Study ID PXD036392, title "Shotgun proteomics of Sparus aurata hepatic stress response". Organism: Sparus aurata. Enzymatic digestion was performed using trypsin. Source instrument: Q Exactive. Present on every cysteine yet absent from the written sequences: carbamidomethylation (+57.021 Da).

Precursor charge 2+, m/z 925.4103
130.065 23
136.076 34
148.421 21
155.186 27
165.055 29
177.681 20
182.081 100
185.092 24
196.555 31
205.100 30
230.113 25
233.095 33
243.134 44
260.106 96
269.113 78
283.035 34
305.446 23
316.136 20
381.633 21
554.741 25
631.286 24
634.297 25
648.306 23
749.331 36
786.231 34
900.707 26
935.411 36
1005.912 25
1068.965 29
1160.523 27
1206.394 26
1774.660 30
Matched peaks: y1 (182.081); b2 (260.106); y2 (269.113); int LE (243.134); b7 (935.411); b6 (749.331); immonium Y (136.076); int TM (233.095); int TM-CO (205.100); b9-NH3 (1160.523); b5 (634.297)
Matches: {"VCIFNDWLETTMASY": "55%", "VCLFNDWLETTMASY": "30%"}
Precursor neutral mass: 1848.806 Da